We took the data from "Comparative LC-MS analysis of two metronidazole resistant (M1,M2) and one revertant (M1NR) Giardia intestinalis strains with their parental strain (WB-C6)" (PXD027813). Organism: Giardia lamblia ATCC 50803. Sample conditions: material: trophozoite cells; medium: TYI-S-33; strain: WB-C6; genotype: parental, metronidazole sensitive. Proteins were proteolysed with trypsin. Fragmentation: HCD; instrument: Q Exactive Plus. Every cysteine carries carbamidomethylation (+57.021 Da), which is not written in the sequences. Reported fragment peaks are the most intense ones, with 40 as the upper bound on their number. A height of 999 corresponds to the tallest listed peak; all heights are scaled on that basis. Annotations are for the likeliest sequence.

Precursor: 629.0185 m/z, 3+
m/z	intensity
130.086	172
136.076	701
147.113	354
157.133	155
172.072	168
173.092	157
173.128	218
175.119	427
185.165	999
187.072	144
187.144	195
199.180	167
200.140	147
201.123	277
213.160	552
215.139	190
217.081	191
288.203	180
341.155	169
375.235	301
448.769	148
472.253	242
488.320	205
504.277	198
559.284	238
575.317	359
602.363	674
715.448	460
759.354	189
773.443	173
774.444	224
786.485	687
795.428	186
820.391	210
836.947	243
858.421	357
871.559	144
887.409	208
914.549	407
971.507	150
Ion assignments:
175.119,y1
288.203,y2
375.235,y3
488.320,y4
602.363,y5
715.448,y6
786.485,y7
914.549,y8
836.947,y15 2+
213.160,b2
858.421,b8
971.507,b9
448.769,y8-H2O 2+
185.165,a2
173.128,int(IS-CO)
201.123,int(IS)
Leading candidate: IVASKDDEIQALNISLR
Est. probability: 99%
Modified residues: none | Precursor error: +1.1 ppm | Matched intensity: 54% | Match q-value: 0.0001 | Precursor neutral mass: 1884.034 Da | Residues the ladder does not order: I1-V2, A3-E8